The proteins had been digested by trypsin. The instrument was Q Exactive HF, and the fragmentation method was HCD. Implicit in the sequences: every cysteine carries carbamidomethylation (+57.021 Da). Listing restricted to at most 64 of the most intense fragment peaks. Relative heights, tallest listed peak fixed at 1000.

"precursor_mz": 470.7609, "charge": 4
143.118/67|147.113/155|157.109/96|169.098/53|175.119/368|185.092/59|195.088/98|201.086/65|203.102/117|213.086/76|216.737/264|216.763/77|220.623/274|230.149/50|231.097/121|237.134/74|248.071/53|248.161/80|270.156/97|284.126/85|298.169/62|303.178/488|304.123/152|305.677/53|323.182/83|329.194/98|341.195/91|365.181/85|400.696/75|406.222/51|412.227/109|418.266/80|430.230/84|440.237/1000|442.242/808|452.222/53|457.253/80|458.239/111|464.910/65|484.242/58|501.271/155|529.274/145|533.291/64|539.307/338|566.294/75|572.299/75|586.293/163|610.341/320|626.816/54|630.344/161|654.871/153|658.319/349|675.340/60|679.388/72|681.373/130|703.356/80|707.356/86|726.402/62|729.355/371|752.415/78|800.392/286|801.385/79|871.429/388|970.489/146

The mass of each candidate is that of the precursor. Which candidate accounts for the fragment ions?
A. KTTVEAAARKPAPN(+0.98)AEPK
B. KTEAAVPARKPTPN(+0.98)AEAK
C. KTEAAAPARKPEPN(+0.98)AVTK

C, i.e. KTEAAAPARKPEPN(+0.98)AVTK. Totals of matched b and y ions: 3 for A, 4 for B and 10 for C.

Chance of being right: 0.98
Interpreted peaks:
m/z 147.11: y1
m/z 248.16: y2
m/z 418.27: y4
m/z 533.29: y5
m/z 630.34: y6
m/z 654.87: y12²⁺
m/z 230.15: b2
m/z 430.23: b4
m/z 501.27: b5
m/z 572.30: b6
m/z 681.37: y13-H2O²⁺
m/z 752.42: y15-H2O²⁺
m/z 412.23: b4-H2O
m/z 484.24: b5-NH3
m/z 440.24: b9-NH3²⁺
m/z 284.13: internal PN(+0.98)A
m/z 679.39: internal PARKPE